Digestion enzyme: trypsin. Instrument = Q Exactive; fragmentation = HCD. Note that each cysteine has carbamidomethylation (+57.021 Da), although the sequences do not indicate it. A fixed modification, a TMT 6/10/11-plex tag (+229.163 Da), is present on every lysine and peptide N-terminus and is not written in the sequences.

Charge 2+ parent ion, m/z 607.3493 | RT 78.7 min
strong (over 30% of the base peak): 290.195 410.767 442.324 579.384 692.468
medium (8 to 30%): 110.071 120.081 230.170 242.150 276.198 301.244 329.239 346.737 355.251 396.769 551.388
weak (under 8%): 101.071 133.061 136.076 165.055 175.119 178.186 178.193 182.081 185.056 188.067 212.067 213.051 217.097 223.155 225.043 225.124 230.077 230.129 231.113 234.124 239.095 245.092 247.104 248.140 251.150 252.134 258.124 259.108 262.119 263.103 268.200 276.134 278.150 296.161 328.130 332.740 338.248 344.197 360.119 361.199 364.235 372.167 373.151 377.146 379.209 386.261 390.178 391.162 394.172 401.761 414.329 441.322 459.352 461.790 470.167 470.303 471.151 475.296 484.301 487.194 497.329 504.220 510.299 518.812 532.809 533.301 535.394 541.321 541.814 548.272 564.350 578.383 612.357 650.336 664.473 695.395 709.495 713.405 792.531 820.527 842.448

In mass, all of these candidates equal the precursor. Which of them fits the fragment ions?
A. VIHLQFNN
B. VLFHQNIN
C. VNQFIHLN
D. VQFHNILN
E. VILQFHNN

A
Matched fragment ions of the b and y series: 12 for A, 4 for B, 3 for C, 4 for D and 6 for E.

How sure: very strong, 99%
Peak annotations: 579.384: b3, 442.324: b2, 410.767: b5++, 692.468: b4, 329.239: b1, 110.071: immonium H, 346.737: b4++, 551.388: a3, 120.081: immonium F, 230.170: tag ion, 301.244: a1, 242.150: int. LQ, 101.071: immonium Q, 230.077: y2-NH3, 414.329: a2, 820.527: b5, 664.473: a4, 262.119: int. FN, 247.104: y2, 251.150: int. IH, 133.061: y1, 248.140: int. QF-CO, 276.134: int. QF, 377.146: y3-NH3, 223.155: int. IH-CO, 484.301: b6++, 792.531: a5, 234.124: int. FN-CO, 364.235: int. IHL, 379.209: int. HLQ, 390.178: int. QFN, 541.321: b7++, 401.761: b5-H2O++, 504.220: y4-H2O, 394.172: y3, 475.296: b6-H2O++, 532.809: b7-NH3++